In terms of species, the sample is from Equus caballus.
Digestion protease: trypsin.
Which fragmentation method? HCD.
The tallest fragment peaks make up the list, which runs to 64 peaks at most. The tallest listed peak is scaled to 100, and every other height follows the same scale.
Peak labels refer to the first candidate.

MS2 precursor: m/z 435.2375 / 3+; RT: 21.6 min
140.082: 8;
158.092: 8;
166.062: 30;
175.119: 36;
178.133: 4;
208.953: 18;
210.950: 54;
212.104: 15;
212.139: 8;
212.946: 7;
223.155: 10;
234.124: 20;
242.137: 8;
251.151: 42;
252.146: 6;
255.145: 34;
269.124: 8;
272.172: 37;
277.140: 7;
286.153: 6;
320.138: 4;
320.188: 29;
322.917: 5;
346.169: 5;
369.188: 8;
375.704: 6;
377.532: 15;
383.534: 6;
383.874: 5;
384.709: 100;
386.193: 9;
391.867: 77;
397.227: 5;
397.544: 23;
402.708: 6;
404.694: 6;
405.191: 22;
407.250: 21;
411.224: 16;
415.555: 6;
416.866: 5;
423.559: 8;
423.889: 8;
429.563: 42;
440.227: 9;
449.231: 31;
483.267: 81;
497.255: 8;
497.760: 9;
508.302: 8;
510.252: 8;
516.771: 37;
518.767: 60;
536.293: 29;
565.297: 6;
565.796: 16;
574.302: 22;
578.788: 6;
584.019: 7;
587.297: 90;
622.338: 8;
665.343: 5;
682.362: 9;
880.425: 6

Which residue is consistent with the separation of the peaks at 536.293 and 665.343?
The interval measures 129.050 and matches glutamate (E), residue mass 129.043.

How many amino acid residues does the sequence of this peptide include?
10 residues long.

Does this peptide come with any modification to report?
None.

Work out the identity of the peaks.
  175.119 y1
  272.172 y2
  483.267 y4
  242.137 y4^2+
  320.188 y5^2+
  384.709 y6^2+
  449.231 y7^2+
  397.544 y9^3+
  251.151 b2
  407.250 b3
  536.293 b4
  665.343 b5
  411.224 b6^2+
  516.771 b8^2+
  565.297 b9^2+
  158.092 y1-NH3
  255.145 y2-NH3
  369.188 y3-NH3
  622.338 y5-NH3
  375.704 y6-H2O^2+
  880.425 y7-NH3
  440.227 y7-H2O^2+
  518.767 y8-NH3^2+
  587.297 y9-NH3^2+
  402.708 b6-NH3^2+
  223.155 a2
  508.302 a4
  429.563 parent-NH3^3+
  212.104 internal PN
  286.153 internal RE

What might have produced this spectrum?
LHREERPNPR (0.99)